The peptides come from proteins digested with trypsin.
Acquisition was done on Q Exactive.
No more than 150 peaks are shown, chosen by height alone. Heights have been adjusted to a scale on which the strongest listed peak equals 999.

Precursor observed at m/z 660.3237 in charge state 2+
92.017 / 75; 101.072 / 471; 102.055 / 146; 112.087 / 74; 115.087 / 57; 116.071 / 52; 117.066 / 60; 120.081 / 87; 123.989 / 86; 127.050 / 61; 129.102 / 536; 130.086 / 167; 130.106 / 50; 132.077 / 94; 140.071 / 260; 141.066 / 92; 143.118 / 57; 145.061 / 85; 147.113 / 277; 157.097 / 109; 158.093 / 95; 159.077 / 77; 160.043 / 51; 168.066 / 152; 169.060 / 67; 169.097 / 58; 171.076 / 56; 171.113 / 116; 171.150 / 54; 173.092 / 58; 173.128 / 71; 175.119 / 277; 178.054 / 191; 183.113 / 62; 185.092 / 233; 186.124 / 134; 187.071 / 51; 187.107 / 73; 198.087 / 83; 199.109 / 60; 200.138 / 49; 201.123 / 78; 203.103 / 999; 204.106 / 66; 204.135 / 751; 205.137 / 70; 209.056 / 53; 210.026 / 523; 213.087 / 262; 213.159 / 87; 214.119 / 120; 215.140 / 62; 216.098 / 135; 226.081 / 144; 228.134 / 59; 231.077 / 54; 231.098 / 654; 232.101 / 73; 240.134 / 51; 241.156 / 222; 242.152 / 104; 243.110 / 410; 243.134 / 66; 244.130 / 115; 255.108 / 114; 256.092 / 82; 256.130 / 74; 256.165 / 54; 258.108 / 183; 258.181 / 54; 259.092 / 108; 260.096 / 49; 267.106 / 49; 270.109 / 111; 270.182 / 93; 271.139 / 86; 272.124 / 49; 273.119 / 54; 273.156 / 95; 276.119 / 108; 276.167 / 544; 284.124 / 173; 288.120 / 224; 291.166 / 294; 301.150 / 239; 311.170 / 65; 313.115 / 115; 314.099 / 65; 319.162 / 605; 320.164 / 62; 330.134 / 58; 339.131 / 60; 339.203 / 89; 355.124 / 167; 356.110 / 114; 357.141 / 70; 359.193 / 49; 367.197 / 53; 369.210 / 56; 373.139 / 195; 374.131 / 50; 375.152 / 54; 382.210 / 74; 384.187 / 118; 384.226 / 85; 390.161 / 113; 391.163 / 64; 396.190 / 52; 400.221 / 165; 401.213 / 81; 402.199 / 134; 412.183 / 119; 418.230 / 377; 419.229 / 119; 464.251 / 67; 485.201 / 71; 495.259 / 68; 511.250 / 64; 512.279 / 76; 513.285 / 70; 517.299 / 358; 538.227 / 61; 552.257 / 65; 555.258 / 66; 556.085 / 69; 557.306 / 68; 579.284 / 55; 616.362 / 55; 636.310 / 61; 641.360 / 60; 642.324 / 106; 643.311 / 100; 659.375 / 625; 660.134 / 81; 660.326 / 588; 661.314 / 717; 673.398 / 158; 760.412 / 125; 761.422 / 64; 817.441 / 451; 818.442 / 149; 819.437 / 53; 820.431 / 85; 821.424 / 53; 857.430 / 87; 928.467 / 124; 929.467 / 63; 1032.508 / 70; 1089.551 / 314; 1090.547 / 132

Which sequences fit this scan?
* TEGSQGSGVVVDGK (0.90)

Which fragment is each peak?
101.072: imm(Q), 102.055: imm(E), 129.102: y1-H2O, 130.086: y1-NH3, 130.106: y1-H2O M+1, 147.113: y1, 186.124: y2-H2O, 187.107: y2-NH3, 203.103: a2, 204.106: a2 M+1, 204.135: y2, 205.137: y2 M+1, 213.087: b2-H2O, 231.098: b2, 232.101: b2 M+1, 244.130: int. SGV, 255.108: int. GSQ-H2O, 256.165: int. GVV, 270.109: b3-H2O, 272.124: int. VDG, 273.119: int. GSQ, 288.120: b3, 301.150: y3-H2O, 319.162: y3, 320.164: y3 M+1, 357.141: b4-H2O, 375.152: b4, 400.221: y4-H2O, 418.230: y4, 464.251: y10-H2O²⁺, 485.201: b5-H2O, 517.299: y5, 616.362: y6, 660.326: parent²⁺, 817.441: y9, 818.442: y9 M+1, 928.467: y10-NH3, 929.467: y10-NH3 M+1, 1089.551: y12, 1090.547: y12 M+1

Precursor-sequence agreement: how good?
Calc. m/z 660.3255, error -2.7 ppm.

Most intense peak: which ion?
The signal at m/z 203.103 corresponds to a2, namely the first 2 residues (TE), charge 1+, minus CO.

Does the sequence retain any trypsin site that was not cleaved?
Zero.